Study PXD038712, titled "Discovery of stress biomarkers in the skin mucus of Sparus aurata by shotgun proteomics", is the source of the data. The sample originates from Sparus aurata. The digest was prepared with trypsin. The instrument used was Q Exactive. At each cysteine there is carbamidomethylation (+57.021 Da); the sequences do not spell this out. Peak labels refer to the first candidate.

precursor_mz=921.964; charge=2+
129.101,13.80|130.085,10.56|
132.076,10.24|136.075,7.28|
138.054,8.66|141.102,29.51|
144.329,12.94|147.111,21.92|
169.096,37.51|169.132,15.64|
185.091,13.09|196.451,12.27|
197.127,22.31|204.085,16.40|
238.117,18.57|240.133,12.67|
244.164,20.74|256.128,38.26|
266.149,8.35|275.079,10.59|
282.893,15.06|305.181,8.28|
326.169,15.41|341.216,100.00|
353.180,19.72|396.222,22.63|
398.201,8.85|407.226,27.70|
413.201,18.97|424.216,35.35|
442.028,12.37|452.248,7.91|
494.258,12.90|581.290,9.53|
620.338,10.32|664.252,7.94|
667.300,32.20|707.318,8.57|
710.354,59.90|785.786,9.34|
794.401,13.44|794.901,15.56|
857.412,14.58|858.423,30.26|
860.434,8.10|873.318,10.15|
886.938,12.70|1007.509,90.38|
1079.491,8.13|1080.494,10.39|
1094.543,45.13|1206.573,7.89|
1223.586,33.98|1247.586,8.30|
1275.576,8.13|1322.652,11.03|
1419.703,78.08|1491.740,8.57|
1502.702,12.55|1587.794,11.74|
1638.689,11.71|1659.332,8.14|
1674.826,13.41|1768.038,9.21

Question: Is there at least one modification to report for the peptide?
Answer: No reportable modification.

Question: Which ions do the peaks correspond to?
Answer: y1 +K (147.111), y2 +P (244.164), y3 +P (341.216), y9 (1007.509), y10 +S (1094.543), y11 +E (1223.586), y12 +V (1322.652), y13 +P (1419.703), y13(2+) (710.354), y15 +PA (1587.794), y15(2+) (794.401), y16 +S (1674.826), b2 +AP (169.096), b3 +S (256.128), b4 +P (353.180), b5 +A (424.216), b7 +PV (620.338), b15 (1502.702), y1-18 (129.101), y1-17 (130.085), y4-18 (452.248), y5-17 (581.290), b3-18 (238.117), a2 (141.102), a5 (396.222), int(PV-28) (169.132), int(PS) (185.091), int(PV) (197.127), int(PAP) (266.149), int(PVE) (326.169), int(PVES) (413.201), int(PAPVE) (494.258), int(PPNTQE) (667.300), y15(2+) 13C (794.901)

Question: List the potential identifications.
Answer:
1. APSPAPVESPPNTQEPPK (confidence 0.99)

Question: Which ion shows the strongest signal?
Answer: For m/z 341.216, the assignment is y3: the last 3 residues (PPK), charge 1+.

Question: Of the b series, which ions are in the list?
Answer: b2, b3, b4, b5, b7 and b15.

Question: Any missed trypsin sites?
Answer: It has none.